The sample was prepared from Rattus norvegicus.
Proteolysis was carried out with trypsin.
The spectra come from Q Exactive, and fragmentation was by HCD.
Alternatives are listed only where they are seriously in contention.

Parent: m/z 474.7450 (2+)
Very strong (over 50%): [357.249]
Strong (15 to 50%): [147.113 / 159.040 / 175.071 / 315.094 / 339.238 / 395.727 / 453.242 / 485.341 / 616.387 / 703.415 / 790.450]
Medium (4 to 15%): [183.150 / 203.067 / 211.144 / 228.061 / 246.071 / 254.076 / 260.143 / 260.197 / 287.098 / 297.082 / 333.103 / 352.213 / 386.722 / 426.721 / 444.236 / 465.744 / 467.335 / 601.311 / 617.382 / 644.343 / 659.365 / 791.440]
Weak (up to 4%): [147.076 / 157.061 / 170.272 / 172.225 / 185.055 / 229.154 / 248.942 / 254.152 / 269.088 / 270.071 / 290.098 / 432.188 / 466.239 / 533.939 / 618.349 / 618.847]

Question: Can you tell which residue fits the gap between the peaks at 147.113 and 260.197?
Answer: The two peaks differ by 113.084; this matches leucine or isoleucine (L/I), residue mass 113.084.

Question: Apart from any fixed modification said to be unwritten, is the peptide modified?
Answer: Yes, modified as follows: carbamylation on the N-terminus.

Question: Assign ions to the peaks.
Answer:
y1 +K	147.113
y2 +L	260.197
y3 +P	357.249
y4 +K	485.341
y5 +M	616.387
y6 +S	703.415
y6^2+	352.213
y7 +S	790.450
y7^2+	395.727
b1 +(carb)-D	159.040
b2 +S	246.071
b3 +S	333.103
y3-18	339.238
y4-18	467.335
y7-18^2+	386.722
b2-18	228.061
b3-18	315.094
prec-18^2+	465.744
SS-28 internal	147.076
SS-18 internal	157.061
SS internal	175.071
PL-28 internal	183.150
PL internal	211.144
MK internal	260.143

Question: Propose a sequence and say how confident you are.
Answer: (carb)-DSSMKPLK, probability 90%

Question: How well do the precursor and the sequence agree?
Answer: The calculated m/z equals 474.7446; accordingly, the error equals +0.9 ppm.

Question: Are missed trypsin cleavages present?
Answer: No site was missed.

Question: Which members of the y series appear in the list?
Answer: y1, y2, y3, y4, y5, y6 and y7.